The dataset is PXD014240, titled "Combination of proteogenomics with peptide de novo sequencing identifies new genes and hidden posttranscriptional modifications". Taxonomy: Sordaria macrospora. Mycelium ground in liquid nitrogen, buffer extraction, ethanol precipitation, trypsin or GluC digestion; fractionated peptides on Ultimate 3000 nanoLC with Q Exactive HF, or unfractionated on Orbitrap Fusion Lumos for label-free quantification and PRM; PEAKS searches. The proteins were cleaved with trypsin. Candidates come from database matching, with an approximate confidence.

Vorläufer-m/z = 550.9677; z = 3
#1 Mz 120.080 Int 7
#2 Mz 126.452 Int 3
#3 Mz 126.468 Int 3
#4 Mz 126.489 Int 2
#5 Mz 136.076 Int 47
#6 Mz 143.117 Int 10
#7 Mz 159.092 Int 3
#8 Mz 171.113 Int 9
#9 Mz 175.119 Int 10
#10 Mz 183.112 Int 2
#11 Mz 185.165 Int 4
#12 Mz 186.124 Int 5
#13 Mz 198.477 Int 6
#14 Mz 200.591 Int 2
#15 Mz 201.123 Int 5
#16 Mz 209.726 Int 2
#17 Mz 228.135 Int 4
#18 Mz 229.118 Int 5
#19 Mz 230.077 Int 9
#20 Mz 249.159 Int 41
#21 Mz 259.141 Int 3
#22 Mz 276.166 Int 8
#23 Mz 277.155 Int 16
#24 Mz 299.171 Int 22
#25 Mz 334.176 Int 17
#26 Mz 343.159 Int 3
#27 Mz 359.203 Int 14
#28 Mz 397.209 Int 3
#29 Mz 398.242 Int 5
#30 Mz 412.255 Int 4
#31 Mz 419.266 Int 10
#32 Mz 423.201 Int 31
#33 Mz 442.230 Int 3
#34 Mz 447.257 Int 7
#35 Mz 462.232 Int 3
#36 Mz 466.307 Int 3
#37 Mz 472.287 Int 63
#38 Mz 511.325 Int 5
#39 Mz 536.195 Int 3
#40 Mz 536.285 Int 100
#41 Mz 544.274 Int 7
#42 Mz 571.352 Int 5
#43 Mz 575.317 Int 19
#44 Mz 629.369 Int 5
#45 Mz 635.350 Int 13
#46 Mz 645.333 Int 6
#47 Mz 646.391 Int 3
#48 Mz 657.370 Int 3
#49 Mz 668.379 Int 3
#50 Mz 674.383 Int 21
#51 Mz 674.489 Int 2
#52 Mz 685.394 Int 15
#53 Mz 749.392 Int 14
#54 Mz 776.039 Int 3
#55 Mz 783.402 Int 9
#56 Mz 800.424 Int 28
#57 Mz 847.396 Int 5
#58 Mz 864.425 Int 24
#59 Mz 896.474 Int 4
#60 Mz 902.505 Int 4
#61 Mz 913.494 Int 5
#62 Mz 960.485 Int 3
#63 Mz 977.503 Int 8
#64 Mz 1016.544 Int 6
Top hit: YLGLQVLDNVIM[Oxidation]TR
P(correct): 99%
Next best: none close
Calculated monoisotopic mass: 1649.8811 Da
Explained intensity: 86%
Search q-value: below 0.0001
Taxon: Sordaria macrospora
Neutral mass: 1649.881 Da
Fragment matches: 536.285 -> y4, 472.287 -> y4-CH4SO, 136.076 -> immonium Y, 249.159 -> a2, 423.201 -> y3, 800.424 -> y7-CH4SO, 864.425 -> y7, 299.171 -> internal-GLQ, 674.383 -> b6, 575.317 -> b5, 334.176 -> b3, 277.155 -> b2, 685.394 -> y6-CH4SO, 359.203 -> y3-CH4SO, 749.392 -> y6, 635.350 -> y5, 175.119 -> y1, 419.266 -> a4, 143.117 -> internal-LG-CO, 230.077 -> internal-DN, 171.113 -> internal-LG, 276.166 -> y2, 977.503 -> y8, 447.257 -> b4, 1016.544 -> b9, 398.242 -> internal-GLQV, 847.396 -> y7-NH3, 229.118 -> internal-LD, 571.352 -> y5-CH4SO, 201.123 -> internal-LD-CO, 902.505 -> b8, 228.135 -> internal-QV, 412.255 -> internal-LGLQ, 657.370 -> b6-NH3, 960.485 -> y8-NH3, 646.391 -> a6, 259.141 -> b2-H2O, 343.159 -> internal-LDN, 442.230 -> internal-VLDN